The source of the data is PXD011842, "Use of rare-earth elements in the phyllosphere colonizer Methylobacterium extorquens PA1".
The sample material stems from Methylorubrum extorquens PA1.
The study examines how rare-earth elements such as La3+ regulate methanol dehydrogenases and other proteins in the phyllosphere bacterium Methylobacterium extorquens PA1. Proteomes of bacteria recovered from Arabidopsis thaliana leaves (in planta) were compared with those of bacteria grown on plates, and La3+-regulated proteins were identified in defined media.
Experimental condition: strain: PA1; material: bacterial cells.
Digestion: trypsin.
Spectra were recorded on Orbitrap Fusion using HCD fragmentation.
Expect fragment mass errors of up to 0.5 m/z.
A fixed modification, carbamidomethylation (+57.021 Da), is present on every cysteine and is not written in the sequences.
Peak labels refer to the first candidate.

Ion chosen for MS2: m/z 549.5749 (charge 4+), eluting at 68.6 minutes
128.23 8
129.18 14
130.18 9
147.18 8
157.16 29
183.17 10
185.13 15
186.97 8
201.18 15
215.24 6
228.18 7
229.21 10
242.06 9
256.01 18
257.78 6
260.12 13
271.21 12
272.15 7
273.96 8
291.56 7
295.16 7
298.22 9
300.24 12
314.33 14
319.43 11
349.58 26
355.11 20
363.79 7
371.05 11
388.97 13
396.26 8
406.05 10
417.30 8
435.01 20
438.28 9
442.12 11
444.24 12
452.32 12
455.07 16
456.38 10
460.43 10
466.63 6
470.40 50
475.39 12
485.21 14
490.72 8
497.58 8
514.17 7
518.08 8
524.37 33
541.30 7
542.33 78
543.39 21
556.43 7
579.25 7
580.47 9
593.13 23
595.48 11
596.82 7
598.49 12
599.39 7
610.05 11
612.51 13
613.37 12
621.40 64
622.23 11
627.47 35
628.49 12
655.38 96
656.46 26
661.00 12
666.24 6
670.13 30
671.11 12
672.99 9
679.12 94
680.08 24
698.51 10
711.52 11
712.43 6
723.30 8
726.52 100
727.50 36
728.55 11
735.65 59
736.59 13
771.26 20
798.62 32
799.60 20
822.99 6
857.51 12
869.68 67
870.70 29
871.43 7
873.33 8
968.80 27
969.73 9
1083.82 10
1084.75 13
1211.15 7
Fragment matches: 147.18 [y1+], 260.12 [y2+], 470.40 [y4+], 598.49 [y5+], 711.52 [y6+], 798.62 [y7+], 869.68 [y8+], 1083.82 [y10+], 593.13 [y11++], 621.40 [y12++], 679.12 [y13++], 735.65 [y14++], 490.72 [y14+++], 771.26 [y15++], 271.21 [b2+], 228.18 [b4++], 542.33 [b5+], 655.38 [b6+], 726.52 [b7+], 363.79 [b7++], 129.18 [y1-H2O+], 580.47 [y5-H2O+], 670.13 [y13-H2O++], 438.28 [b4-NH3+], 524.37 [b5-H2O+], 627.47 [a6+], 698.51 [a7+], 968.80 [y9+ or b19++], 543.39 [b5+ 13C], 656.46 [b6+ 13C], 712.43 [y6+ 13C], 727.50 [b7+ 13C], 870.70 [y8+ 13C]
Best hit: NRLASIALDGTDVASIKPLLK - 0.99
Elemental formula: C97H171N27O30 | Monoisotopic mass: 2194.2685 Da | Error: +0.9 ppm | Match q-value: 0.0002 | Source protein: Large ribosomal subunit protein uL10 (rplJ, A9W8N6) | Taxon: Methylorubrum extorquens | Observed mass: 2194.270 Da